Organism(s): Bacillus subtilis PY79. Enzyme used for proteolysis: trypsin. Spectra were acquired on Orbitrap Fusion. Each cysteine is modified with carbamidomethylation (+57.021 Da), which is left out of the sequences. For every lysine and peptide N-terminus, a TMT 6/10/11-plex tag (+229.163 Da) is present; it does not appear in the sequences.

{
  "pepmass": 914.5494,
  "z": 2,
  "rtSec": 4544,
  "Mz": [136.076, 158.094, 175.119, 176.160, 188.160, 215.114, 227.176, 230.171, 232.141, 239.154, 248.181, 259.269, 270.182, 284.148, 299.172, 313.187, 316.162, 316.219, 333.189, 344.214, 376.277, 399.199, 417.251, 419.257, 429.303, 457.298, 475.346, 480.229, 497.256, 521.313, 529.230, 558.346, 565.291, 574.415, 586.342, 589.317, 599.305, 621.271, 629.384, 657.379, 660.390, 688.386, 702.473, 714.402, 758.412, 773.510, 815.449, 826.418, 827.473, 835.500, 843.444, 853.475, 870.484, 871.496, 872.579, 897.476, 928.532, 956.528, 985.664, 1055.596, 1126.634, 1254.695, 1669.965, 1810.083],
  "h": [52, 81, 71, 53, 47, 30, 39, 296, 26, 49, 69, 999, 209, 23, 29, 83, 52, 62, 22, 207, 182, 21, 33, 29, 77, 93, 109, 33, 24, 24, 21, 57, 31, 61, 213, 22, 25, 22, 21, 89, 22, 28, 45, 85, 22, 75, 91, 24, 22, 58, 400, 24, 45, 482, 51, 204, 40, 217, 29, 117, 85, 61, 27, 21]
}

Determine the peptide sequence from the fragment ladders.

Precursor m/z 914.5494, charge 2+, neutral mass 1827.084 Da.

y ions, from the C-terminus, starting at water plus a proton (19.018):
y1 376.277: +357.259 = K(+229.16)
y2 475.346: +99.069 = V
y3 574.415: +99.069 = V
y4 702.473: +128.058 = Q
y5 773.510: +71.037 = A
y6 872.579: +99.069 = V
y7 985.664: +113.085 = L/I
How far from the last y ion to MH+? 842.43 = a gap, not read here

b series, read from the N-terminus, beginning at a proton (1.007):
b1 344.214: +343.207 = N with the terminal +229.16
b2 457.298: +113.084 = L/I
b3 586.342: +129.044 = E
b4 657.379: +71.037 = A
b5 714.402: +57.023 = G
b6 843.444: +129.042 = E
b7 956.528: +113.084 = L/I
b8 1055.596: +99.068 = V
b9 1126.634: +71.038 = A
b10 1254.695: +128.061 = Q
Remainder from the last b ion to MH+ minus water: 555.39 = a gap, not read here

The matched peptide is NLEAGEIVAQVVK, calculated mass 1827.087 Da. The ladders do not distinguish L from I.

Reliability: 99%
Fragment ions: 843.44 (b6) | 230.17 (tag ion) | 956.53 (b7) | 586.34 (b3) | 344.21 (b1) | 376.28 (y1) | 1055.60 (b8) | 475.35 (y2) | 457.30 (b2) | 815.45 (a6) | 657.38 (b4) | 1126.63 (b9) | 714.40 (b5) | 429.30 (a2) | 773.51 (y5) | 316.22 (a1) | 574.42 (y3) | 1254.70 (b10) | 558.35 (a3) | 872.58 (y6) | 702.47 (y4) | 928.53 (a7) | 299.17 (int VAQ) | 985.66 (y7) | 826.42 (b6-17) | 629.38 (a4)